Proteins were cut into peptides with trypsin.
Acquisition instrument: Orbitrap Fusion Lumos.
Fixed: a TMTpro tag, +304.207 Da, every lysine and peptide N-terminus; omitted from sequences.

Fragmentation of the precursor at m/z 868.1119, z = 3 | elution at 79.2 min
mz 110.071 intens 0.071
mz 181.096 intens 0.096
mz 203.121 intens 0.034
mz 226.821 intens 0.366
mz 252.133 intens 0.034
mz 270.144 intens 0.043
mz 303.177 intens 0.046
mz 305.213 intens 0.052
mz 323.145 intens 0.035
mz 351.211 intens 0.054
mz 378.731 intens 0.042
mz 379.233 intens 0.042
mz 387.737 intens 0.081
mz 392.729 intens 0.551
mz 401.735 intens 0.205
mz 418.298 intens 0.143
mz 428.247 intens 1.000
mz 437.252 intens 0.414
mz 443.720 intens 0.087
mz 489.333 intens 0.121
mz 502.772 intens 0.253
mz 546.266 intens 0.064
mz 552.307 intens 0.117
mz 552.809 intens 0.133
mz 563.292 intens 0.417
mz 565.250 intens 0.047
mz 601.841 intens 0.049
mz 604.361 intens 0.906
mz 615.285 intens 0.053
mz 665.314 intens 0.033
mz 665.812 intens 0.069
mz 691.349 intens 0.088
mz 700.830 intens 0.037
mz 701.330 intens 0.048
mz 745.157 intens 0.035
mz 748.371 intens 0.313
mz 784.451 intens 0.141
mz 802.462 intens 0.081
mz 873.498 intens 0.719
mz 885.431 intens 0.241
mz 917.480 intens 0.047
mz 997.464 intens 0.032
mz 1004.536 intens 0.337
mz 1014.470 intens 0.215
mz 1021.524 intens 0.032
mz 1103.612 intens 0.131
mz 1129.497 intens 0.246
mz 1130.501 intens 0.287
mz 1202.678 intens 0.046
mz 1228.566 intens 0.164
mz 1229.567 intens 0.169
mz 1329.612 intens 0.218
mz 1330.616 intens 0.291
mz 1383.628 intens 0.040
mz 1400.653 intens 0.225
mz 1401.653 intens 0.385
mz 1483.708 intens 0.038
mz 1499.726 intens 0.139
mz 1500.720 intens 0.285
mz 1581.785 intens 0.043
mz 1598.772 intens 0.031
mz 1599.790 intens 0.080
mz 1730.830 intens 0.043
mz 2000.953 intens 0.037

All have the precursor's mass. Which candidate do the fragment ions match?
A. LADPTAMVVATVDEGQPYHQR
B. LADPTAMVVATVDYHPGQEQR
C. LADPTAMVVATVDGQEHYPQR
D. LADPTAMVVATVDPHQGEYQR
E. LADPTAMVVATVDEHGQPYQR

E. b and y ions that find a matching peak: 20 for A, 19 for B, 20 for C, 19 for D and 22 for E.

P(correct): 99%
Fragment matches: 110.071 = Imm-H, 252.133 = internal PTA-H2O, 270.144 = internal PTA, 303.177 = y2, 305.213 = tag ion, 323.145 = internal HGQ, 418.298 = b1, 489.333 = b2, 546.266 = y4-NH3, 563.292 = y4, 565.250 = y9 2+, 604.361 = b3, 665.314 = y11 2+, 691.349 = y5, 700.830 = y12 2+, 701.330 = y12 2+ 13C, 748.371 = y6, 784.451 = b5-H2O, 802.462 = b5, 873.498 = b6, 885.431 = y7, 1004.536 = b7, 1014.470 = y8, 1103.612 = b8, 1129.497 = y9, 1130.501 = y9 13C, 1202.678 = b9, 1228.566 = y10, 1229.567 = y10 13C, 1329.612 = y11, 1330.616 = y11 13C, 1383.628 = y12-NH3, 1400.653 = y12, 1499.726 = y13